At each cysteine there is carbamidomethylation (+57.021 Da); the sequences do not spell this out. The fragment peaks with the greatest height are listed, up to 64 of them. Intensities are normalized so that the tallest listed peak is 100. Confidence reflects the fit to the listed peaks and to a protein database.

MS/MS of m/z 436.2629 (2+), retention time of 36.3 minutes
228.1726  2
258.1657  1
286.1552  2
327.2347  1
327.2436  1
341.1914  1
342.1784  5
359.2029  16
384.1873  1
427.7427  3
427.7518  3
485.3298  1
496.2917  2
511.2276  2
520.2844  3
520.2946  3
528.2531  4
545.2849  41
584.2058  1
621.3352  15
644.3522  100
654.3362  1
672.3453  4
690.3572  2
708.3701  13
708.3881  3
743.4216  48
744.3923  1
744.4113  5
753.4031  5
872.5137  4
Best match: KVVWPSR (confidence 0.99)
Monoisotopic mass: 870.5076 Da
Mass error: +4.2 ppm
Matched intensity: 76%
Cleavages seen: 4 of 6
Neutral mass: 870.511 Da
Identified fragments: 228.1726 [b2], 286.1552 [int. VW], 327.2347 [b3], 341.1914 [y3-18], 342.1784 [y3-17], 359.2029 [y3], 427.7518 [precursor-17^2], 496.2917 [b4-17], 528.2531 [y4-17], 545.2849 [y4], 644.3522 [y5], 743.4216 [y6]

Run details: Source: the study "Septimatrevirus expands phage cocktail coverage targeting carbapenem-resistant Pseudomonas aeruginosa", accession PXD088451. Digestion: trypsin. The experiment used timsTOF HT as its mass spectrometer.